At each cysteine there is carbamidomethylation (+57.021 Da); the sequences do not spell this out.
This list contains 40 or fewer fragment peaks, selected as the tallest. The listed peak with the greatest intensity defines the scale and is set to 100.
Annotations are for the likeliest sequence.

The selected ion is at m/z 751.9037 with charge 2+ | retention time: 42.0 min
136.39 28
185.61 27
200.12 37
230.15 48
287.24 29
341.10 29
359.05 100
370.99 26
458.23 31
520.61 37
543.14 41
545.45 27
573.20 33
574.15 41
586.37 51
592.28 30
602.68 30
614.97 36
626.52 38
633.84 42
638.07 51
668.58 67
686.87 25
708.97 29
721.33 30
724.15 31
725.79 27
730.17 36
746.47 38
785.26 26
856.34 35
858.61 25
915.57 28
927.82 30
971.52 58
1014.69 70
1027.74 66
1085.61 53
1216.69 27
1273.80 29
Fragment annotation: y3 = 359.05; y4 = 458.23; y5 = 586.37; y8 = 915.57; y9 = 1014.69; y10 = 1085.61; y11 = 1216.69; y12 = 1273.80; b2 = 230.15; b3 = 287.24; y3-18 = 341.10
Best hit: TQGMAVDTIKVPSR
ID confidence: firm, 99%
Competing matches: nothing close
Modifications: none; Elemental formula: C63H111N19O21S; Calculated mass: 1501.7923 Da; Mass error: +0.4 ppm; Backbone bonds with an ion: 8 of 13; Measured neutral mass: 1501.793 Da

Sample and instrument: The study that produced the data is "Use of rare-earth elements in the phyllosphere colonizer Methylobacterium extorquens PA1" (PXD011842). Sample: Methylorubrum extorquens PA1. Experimental condition: strain: PA1; material: bacterial cells; setting: in planta (Arabidopsis thaliana phyllosphere). Digestion was done with trypsin. MS/MS on Orbitrap Fusion, fragmentation by HCD. The fragment scans are low resolution (about ±0.5 m/z).